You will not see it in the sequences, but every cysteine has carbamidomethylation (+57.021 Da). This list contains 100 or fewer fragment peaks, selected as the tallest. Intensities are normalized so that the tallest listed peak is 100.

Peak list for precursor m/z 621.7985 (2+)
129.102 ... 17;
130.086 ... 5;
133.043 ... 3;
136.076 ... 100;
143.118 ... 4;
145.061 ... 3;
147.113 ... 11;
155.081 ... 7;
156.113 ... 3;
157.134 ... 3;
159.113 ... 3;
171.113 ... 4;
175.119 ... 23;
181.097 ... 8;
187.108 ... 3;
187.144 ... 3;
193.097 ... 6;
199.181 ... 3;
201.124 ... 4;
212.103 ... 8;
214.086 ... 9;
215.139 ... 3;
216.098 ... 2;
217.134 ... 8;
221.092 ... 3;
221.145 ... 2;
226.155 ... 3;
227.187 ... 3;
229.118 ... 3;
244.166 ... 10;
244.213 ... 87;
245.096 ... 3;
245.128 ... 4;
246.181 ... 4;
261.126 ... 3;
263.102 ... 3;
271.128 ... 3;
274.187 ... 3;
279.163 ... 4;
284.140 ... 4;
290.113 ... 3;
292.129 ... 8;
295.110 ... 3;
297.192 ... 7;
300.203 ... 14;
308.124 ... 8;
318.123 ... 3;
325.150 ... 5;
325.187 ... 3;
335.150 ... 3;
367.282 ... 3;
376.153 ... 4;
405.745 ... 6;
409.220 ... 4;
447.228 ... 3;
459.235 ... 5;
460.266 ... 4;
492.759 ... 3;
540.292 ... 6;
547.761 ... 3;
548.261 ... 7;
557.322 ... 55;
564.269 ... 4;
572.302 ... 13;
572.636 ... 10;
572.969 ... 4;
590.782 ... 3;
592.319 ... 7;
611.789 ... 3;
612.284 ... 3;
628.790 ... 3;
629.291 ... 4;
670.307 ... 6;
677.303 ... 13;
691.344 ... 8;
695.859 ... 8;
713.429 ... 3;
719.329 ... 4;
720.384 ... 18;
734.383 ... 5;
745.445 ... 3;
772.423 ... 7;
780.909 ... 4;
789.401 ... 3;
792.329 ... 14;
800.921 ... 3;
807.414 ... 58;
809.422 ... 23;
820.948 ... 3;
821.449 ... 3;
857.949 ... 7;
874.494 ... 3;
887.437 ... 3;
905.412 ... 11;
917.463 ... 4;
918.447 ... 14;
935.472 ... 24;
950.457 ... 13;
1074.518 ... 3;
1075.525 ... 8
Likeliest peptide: SGYQSYPWVR (99%)
Formula: C58H79N15O16
Calculated mass: 1241.5829 Da
Error: -0.4 ppm
Explained intensity: 38%
Backbone bonds with an ion: 8 of 9
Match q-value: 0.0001
Stretches of unproven order: S1-G2
Peak labels:
- imm Y, 136.076
- y6, 807.414
- y4, 557.322
- y7, 935.472
- y1, 175.119
- y5, 720.384
- y7-NH3, 918.447
- b3, 308.124
- y4-NH3, 540.292
- y7-H2O++, 459.235
- y7-H2O, 917.463
- y3, 460.266
- y2, 274.187
- b2, 145.061
- y6-H2O, 789.401
- b3-H2O, 290.113

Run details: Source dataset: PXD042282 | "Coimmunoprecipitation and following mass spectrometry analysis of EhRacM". Organism of origin: Entamoeba histolytica HM-1:IMSS. Recorded for this sample: strain: HM-1:IMSS; material: trophozoites; genotype: empty vector (pEhEx-HA mock); treatment: DSP crosslinking; medium: BIS medium; extract: anti-HA co-immunoprecipitation eluate. The protein sample was treated with trypsin for digestion. Acquisition instrument: Orbitrap Fusion Lumos.